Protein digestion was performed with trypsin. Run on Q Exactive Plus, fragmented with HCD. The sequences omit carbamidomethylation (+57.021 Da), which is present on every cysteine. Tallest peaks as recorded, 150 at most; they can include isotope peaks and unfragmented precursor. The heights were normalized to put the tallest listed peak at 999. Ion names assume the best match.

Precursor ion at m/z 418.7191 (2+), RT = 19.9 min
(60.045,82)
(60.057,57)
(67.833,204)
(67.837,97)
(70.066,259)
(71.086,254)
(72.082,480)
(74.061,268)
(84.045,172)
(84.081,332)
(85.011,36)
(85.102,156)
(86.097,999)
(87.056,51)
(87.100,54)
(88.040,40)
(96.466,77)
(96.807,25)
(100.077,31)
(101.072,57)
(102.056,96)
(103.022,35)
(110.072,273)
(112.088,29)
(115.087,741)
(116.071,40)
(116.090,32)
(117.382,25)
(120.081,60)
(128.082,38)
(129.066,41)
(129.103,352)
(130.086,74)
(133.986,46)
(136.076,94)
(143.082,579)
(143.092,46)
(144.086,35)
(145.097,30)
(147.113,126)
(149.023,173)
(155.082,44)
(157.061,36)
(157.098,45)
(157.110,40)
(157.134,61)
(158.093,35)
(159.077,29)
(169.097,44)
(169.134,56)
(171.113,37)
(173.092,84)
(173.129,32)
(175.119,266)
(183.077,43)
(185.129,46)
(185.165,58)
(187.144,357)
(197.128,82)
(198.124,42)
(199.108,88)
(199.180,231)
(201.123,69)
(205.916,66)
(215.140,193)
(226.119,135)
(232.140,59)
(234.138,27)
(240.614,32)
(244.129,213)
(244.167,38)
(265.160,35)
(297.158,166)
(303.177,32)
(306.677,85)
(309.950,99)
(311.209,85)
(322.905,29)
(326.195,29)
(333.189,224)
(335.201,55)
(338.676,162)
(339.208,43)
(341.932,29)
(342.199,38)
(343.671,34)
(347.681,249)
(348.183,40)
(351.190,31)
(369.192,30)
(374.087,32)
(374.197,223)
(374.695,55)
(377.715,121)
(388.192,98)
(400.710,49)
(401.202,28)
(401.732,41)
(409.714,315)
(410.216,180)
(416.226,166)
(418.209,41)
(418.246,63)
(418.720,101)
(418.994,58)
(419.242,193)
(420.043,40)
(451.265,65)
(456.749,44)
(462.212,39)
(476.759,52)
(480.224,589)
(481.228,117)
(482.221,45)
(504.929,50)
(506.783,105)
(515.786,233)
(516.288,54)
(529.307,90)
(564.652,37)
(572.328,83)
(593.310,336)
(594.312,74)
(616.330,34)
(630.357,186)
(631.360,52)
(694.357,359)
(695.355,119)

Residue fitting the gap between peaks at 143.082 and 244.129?
The gap comes to 101.047. The residue that fits is threonine (T), residue mass 101.048.

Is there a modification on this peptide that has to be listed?
Yes - oxidation on M5.

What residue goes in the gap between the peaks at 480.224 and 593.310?
The match is leucine or isoleucine (L/I): gap 113.086, residue mass 113.084.

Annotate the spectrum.
175.12 -> y1; 232.14 -> y2; 333.19 -> y3; 480.22 -> y4; 240.61 -> y4^2+; 593.31 -> y5; 297.16 -> y5^2+; 694.36 -> y6; 347.68 -> y6^2+; 143.08 -> b2; 244.13 -> b3; 157.11 -> y1-18; 158.09 -> y1-17; 416.23 -> y4-64; 462.21 -> y4-18; 529.31 -> y5-64; 265.16 -> y5-64^2+; 630.36 -> y6-64; 338.68 -> y6-18^2+; 374.20 -> y7-18^2+; 226.12 -> b3-18; 115.09 -> a2; 409.71 -> precursor-18^2+; 418.72 -> precursor^2+; 145.10 -> int(AT-28); 155.08 -> int(AT-18); 159.08 -> int(TG); 173.09 -> int(AT); 187.14 -> int(TL-28); 197.13 -> int(TL-18); 215.14 -> int(TL); 74.06 -> T immonium; 86.10 -> L/I immonium; 112.09 -> R-17 immonium; 87.10 -> L/I immonium iso1; 116.09 -> a2 iso1; 144.09 -> b2 iso1; 348.18 -> y6^2+ iso1; 374.70 -> y7-18^2+ iso1; 410.22 -> precursor-18^2+ iso1; 481.23 -> y4 iso1; 594.31 -> y5 iso1; 631.36 -> y6-64 iso1; 695.36 -> y6 iso1

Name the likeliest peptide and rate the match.
* AATLM(+15.99)TGR [firm]